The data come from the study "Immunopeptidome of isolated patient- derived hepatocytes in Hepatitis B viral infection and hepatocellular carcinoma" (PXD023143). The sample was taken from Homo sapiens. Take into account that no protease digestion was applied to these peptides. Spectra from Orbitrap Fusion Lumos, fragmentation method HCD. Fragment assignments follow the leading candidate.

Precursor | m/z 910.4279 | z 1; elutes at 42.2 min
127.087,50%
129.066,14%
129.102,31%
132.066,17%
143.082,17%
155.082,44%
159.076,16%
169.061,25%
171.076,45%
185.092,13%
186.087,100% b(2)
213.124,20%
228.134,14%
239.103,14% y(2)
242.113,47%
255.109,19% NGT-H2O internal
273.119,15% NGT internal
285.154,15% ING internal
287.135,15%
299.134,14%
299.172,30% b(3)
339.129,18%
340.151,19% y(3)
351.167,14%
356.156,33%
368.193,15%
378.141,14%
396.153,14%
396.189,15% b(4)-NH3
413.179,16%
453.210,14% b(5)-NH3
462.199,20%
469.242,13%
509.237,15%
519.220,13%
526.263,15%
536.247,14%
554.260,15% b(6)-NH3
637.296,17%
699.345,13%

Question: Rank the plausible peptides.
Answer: {"GQINGTTGY": "almost certain, 99%"}

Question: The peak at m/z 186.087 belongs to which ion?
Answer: That peak, m/z 186.087, is b(2): the first 2 residues (GQ), charge 1+.